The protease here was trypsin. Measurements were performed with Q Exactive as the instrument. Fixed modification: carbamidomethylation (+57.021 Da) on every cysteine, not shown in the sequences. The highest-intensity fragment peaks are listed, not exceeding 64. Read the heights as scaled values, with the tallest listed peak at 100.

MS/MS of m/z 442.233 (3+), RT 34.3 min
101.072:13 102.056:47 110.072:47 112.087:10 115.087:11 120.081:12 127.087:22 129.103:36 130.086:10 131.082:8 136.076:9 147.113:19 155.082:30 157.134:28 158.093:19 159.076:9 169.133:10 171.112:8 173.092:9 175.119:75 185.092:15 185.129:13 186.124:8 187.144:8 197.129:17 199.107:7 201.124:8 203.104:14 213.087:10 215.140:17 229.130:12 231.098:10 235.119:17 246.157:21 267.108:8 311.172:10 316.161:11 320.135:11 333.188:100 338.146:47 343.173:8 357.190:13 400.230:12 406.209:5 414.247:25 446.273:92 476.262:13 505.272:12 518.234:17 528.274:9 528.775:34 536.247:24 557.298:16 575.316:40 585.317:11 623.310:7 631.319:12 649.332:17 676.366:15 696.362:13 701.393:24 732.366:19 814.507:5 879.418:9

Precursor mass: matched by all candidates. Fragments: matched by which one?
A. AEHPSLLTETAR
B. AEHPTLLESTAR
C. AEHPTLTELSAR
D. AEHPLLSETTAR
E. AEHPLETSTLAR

C, AEHPTLTELSAR.

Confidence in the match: confident, 99%
Peak assignments: [(175.119, "y1+"), (246.157, "y2+"), (333.188, "y3+"), (446.273, "y4+"), (575.316, "y5+"), (676.366, "y6+"), (338.146, "b3+"), (536.247, "b5+"), (649.332, "b6+"), (879.418, "b8+"), (158.093, "y1-NH3+"), (229.130, "y2-NH3+"), (316.161, "y3-NH3+"), (320.135, "b3-H2O+"), (518.234, "b5-H2O+"), (631.319, "b6-H2O+"), (732.366, "b7-H2O+"), (173.092, "a2+"), (131.082, "int. SA-CO"), (159.076, "int. SA"), (171.112, "int. PT-CO"), (187.144, "int. TL-CO"), (197.129, "int. TL-H2O"), (199.107, "int. PT"), (201.124, "int. LS"), (203.104, "int. TE-CO"), (213.087, "int. TE-H2O"), (215.140, "int. TL"), (231.098, "int. TE"), (235.119, "int. HP"), (267.108, "int. EH"), (102.056, "Imm-E"), (110.072, "Imm-H"), (112.087, "Imm-R-NH3")]